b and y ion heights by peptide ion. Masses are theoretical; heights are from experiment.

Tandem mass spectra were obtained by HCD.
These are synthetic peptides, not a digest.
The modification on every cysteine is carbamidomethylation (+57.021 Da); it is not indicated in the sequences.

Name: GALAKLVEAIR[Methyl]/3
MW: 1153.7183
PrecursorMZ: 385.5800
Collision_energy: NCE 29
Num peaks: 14
129.066 30 b_2
189.135 45 y_1
242.150 12 b_3
302.219 18 y_2
313.187 4 b_4
373.256 49 y_3
421.777 29 y_7++
457.295 24 y_8++
502.298 77 y_4
513.837 12 y_9++
554.366 18 b_6
601.367 81 y_5
714.451 100 y_6
842.546 14 y_7

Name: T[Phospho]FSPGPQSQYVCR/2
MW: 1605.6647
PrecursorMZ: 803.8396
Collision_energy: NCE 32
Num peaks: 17
175.119 5 y_1
329.090 5 b_2
335.150 10 y_2
416.122 1 b_3
434.218 7 y_3
519.245 28 y_8++
547.756 7 y_9++
596.282 100 y_10++
597.281 12 y_4
639.798 10 y_11++
725.340 8 y_5
812.372 23 y_6
940.431 5 y_7
1037.483 18 y_8
1094.505 29 y_9
1191.557 27 y_10
1278.590 2 y_11

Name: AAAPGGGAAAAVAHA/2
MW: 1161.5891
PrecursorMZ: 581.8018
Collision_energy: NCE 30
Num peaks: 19
143.081 7 b_2
214.119 5 b_3
227.114 5 y_2
298.151 3 y_3
311.171 2 b_4
368.193 10 b_5
397.219 2 y_4
468.257 3 y_5
475.246 100 y_12++
482.236 3 b_7
510.765 19 y_13++
539.294 4 y_6
553.273 3 b_8
610.331 5 y_7
681.368 1 y_8
738.389 2 y_9
795.411 5 y_10
852.432 11 y_11
949.485 11 y_12

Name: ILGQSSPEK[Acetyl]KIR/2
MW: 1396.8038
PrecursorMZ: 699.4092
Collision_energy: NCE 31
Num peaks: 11
175.119 26 y_1
227.175 25 b_2
288.203 5 y_2
406.753 5 y_6++
557.814 7 y_9++
586.320 100 b_6
642.867 71 y_11++
812.499 58 y_6
899.531 30 y_7
986.563 55 y_8
1171.643 64 y_10

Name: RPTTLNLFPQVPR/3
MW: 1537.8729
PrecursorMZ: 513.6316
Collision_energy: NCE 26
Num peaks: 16
272.172 2 y_2
298.679 33 y_5++
342.195 7 b_6++
371.240 2 y_3
372.214 6 y_6++
398.737 16 b_7++
456.257 2 b_4
472.272 5 b_8++
499.299 4 y_4
569.341 4 b_5
596.352 100 y_5
683.383 32 b_6
743.420 7 y_6
796.468 50 b_7
856.504 2 y_7
943.536 14 b_8

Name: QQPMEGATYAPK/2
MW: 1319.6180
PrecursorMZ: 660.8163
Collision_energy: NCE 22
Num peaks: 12
244.166 16 y_2
257.124 42 b_2
315.203 6 y_3
478.266 2 y_4
532.758 100 y_10++
579.314 5 y_5
596.787 1 y_11++
650.351 2 y_6
707.372 26 y_7
836.415 13 y_8
967.455 5 y_9
1064.508 92 y_10

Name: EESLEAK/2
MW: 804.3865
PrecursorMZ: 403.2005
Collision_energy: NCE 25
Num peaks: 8
147.113 39 y_1
218.150 55 y_2
259.092 6 b_2
274.158 14 y_5++
347.193 53 y_3
460.277 23 y_4
547.309 100 y_5
676.351 5 y_6

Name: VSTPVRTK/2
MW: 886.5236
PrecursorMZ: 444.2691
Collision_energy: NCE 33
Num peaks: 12
147.113 7 y_1
187.108 10 b_2
248.160 2 y_2
300.695 39 y_5++
351.219 11 y_6++
394.735 2 y_7++
404.262 6 y_3
503.330 15 y_4
600.383 100 y_5
640.378 2 b_6
701.430 28 y_6
788.462 43 y_7

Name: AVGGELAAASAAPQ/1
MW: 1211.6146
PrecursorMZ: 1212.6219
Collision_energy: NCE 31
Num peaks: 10
244.129 100 y_2
315.166 20 y_3
386.203 21 y_4
414.198 33 b_5
527.282 46 b_6
598.320 81 b_7
669.357 83 b_8
740.394 60 b_9
827.426 31 b_10
898.463 29 b_11

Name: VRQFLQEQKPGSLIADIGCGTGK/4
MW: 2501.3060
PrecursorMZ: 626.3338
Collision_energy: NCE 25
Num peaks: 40
147.113 1 y_1
204.134 3 y_2
256.177 2 b_2
290.131 1 y_6++
305.182 1 y_3
322.698 2 b_5++
346.673 9 y_7++
362.203 5 y_4
384.235 1 b_3
386.727 4 b_6++
404.187 3 y_8++
439.705 7 y_9++
451.248 2 b_7++
496.247 3 y_10++
504.616 2 b_13+++
515.277 1 b_8++
522.234 10 y_5
531.304 4 b_4
542.310 2 b_14+++
565.990 2 b_15+++
579.255 86 y_6
604.332 4 b_16+++
620.316 1 y_18+++
642.027 1 b_17+++
644.388 9 b_5
692.340 20 y_7
699.878 11 b_12++
756.420 100 b_13++
772.446 8 b_6
807.367 39 y_8
812.962 34 b_14++
848.481 7 b_15++
865.941 2 y_17++
878.404 39 y_9
901.489 3 b_7
905.994 64 b_16++
991.047 1 b_18++
991.488 2 y_10
1029.548 7 b_8
1157.643 1 b_9

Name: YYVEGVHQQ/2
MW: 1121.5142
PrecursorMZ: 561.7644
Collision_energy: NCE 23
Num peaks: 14
275.135 5 y_2
327.134 57 b_2
398.701 9 y_7++
412.194 10 y_3
426.202 11 b_3
480.233 7 y_8++
555.245 6 b_4
568.284 23 y_5
697.326 45 y_6
711.335 3 b_6
796.395 100 y_7
848.394 3 b_7
959.458 19 y_8
976.452 3 b_8